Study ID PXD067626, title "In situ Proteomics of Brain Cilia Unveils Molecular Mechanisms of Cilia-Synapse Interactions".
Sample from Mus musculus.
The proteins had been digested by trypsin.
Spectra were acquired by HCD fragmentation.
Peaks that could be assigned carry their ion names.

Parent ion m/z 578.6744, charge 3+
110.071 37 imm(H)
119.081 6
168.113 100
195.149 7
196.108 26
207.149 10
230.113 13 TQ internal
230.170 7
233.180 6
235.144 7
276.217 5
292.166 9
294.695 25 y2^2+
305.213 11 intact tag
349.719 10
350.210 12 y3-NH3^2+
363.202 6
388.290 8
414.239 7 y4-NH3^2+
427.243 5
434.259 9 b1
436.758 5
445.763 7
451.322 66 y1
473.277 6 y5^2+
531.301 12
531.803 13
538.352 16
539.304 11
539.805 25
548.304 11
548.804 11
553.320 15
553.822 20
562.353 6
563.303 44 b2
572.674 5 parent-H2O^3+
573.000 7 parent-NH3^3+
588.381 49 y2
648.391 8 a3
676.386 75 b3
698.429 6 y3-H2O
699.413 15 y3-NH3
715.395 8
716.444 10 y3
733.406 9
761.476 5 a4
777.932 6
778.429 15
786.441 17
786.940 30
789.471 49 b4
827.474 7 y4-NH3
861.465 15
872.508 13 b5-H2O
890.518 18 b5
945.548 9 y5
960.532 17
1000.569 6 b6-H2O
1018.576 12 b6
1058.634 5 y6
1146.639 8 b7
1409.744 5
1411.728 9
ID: (+304.21)-EELLTQQHK(+304.21)
How sure: confident
Mods: a TMTpro tag on the N-terminus and a TMTpro tag on K9
Calculated monoisotopic mass: 1732.9969 Da
Error: +2.6 ppm
Bonds covered: 8 of 8
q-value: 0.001
Observed mass: 1733.001 Da